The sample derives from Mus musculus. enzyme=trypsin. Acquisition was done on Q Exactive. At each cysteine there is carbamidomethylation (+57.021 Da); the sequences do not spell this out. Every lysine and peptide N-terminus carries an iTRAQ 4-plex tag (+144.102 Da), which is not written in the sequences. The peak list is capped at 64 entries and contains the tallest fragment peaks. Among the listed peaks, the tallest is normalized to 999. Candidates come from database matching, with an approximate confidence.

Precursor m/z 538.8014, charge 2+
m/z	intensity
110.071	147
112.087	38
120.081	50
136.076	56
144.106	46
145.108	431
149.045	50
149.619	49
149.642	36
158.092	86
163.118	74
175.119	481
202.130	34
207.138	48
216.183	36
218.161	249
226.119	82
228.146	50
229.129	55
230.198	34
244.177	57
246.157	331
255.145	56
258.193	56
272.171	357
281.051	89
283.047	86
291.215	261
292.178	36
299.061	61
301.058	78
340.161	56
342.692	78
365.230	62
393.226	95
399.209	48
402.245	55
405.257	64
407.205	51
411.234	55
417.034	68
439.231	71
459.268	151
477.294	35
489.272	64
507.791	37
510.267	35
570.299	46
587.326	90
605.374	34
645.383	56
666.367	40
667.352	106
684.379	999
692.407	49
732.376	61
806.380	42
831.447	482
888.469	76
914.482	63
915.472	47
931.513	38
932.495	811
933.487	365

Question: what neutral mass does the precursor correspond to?
1075.588 Da, obtained as 2 × (m/z − 1.00728).

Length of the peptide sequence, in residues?
It contains 9 residues.

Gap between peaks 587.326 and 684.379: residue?
Difference 97.053, in line with proline (P) (residue mass 97.053).

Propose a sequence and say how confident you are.
1. TFPQGGVAR, high, 99%

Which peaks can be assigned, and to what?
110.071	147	?
112.087	38	R-NH3 immonium
120.081	50	F immonium
136.076	56	?
144.106	46	?
145.108	431	whole tag
149.045	50	?
149.619	49	?
149.642	36	?
158.092	86	y1-NH3
163.118	74	?
175.119	481	y1
202.130	34	?
207.138	48	?
216.183	36	?
218.161	249	a1
226.119	82	internal PQ
228.146	50	y2-H2O
229.129	55	y2-NH3
230.198	34	?
244.177	57	?
246.157	331	b1
255.145	56	?
258.193	56	?
272.171	357	?
281.051	89	?
283.047	86	?
291.215	261	?
292.178	36	?
299.061	61	?
301.058	78	?
340.161	56	internal PQGG
342.692	78	y7^2
365.230	62	a2
393.226	95	b2
399.209	48	?
402.245	55	y4
405.257	64	?
407.205	51	?
411.234	55	?
417.034	68	?
439.231	71	internal PQGGV
459.268	151	y5
477.294	35	?
489.272	64	?
507.791	37	?
510.267	35	internal PQGGVA
570.299	46	y6-NH3
587.326	90	y6
605.374	34	?
645.383	56	?
666.367	40	?
667.352	106	y7-NH3
684.379	999	y7
692.407	49	?
732.376	61	b6
806.380	42	?
831.447	482	b7
888.469	76	?
914.482	63	?
915.472	47	?
931.513	38	?
932.495	811	?
933.487	365	?

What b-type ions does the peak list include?
b1, b2, b6 and b7.